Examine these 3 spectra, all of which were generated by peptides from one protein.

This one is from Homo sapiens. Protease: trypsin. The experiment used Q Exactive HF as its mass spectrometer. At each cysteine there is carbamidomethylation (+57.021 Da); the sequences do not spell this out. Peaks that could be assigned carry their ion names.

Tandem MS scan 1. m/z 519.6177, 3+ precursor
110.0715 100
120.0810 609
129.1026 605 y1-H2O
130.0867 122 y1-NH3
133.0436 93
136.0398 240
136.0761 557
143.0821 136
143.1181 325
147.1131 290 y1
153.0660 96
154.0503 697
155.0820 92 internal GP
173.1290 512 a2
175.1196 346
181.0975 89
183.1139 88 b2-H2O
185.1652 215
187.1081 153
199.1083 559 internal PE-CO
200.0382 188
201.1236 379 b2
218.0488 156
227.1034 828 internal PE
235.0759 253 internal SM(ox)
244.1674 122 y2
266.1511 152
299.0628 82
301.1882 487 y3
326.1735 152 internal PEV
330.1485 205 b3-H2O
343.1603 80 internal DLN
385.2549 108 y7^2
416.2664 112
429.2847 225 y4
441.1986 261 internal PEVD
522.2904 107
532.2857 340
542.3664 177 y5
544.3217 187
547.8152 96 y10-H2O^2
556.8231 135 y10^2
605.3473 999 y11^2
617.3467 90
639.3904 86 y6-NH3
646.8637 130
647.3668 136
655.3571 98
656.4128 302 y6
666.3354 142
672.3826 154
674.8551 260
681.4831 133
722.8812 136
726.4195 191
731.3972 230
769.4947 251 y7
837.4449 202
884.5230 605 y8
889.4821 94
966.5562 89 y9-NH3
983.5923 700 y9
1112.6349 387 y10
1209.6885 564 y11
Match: ISM(ox)PEVDLNLKGPK (fairly confident)

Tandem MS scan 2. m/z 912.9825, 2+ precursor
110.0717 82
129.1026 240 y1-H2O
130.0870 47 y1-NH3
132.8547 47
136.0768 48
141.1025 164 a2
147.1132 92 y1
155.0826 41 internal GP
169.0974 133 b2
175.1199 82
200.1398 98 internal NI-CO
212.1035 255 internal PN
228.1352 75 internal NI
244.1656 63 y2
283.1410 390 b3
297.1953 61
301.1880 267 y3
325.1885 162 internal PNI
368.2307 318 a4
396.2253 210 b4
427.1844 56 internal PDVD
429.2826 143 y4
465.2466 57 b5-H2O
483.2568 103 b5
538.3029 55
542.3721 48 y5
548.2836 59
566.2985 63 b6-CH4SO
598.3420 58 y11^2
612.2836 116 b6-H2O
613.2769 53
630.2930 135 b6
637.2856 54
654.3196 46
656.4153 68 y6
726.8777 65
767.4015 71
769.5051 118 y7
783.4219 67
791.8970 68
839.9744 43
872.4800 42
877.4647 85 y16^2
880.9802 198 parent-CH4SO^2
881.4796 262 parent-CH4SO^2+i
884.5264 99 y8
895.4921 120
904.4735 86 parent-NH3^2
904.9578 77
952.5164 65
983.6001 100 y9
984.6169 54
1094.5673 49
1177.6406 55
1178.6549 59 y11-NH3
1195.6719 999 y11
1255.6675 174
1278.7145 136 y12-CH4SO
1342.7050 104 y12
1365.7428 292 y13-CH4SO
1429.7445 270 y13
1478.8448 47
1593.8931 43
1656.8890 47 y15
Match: APNISM(ox)PDVDLNLKGPK (confident)

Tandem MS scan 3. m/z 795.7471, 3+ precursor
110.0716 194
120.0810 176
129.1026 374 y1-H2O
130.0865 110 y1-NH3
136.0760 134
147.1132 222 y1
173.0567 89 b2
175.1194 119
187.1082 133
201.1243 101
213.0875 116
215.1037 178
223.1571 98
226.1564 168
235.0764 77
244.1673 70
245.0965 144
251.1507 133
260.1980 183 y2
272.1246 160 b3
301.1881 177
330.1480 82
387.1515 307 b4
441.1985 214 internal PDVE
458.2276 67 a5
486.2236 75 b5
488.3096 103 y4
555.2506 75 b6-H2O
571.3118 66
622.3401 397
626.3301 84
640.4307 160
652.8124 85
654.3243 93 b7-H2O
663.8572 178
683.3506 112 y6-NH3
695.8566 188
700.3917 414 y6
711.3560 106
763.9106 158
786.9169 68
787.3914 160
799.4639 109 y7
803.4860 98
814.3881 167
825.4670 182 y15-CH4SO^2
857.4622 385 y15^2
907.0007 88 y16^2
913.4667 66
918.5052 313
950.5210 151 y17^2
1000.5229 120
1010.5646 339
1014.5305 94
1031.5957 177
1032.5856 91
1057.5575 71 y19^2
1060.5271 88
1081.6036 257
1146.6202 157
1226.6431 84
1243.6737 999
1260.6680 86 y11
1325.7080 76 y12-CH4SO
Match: GDVDVSVPKVEGEM(ox)KVPDVEIK (confident)

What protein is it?
Neuroblast differentiation-associated protein AHNAK (AHNAK, Q09666).